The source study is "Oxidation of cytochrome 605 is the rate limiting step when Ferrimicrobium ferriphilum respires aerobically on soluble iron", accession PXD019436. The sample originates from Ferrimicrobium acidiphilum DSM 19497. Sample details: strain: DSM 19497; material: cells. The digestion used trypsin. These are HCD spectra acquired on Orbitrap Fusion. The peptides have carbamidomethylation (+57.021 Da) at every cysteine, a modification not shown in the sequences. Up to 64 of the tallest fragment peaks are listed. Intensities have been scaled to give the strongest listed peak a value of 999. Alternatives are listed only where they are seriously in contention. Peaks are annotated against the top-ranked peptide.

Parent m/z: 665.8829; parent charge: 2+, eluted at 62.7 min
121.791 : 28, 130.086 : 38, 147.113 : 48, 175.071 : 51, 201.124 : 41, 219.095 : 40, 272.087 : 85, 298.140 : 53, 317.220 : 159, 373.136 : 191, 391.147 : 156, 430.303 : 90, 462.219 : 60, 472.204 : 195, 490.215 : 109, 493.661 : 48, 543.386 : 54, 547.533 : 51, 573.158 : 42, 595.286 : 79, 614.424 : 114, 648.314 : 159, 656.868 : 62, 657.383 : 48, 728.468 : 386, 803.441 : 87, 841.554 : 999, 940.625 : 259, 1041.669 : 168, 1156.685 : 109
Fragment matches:
130.086  y1-17
147.113  y1
175.071  b2
201.124  internal-TV
272.087  b3-18
317.220  y3
373.136  b4-18
391.147  b4
430.303  y4
462.219  a5
472.204  b5-18
490.215  b5
543.386  y5
614.424  y6
728.468  y7
841.554  y8
940.625  y9
1041.669  y10
1156.685  y11
Match: SSDTVLNALIAVK (0.99)
PTMs: none
Precursor error: +0.7 ppm
Intensity explained: 83%
Protein: Fumarate reductase iron-sulfur subunit (sdhB, A0A0D8FTF3)
Residues: 45-57
Taxon: Ferrimicrobium acidiphilum
Precursor neutral mass: 1329.751 Da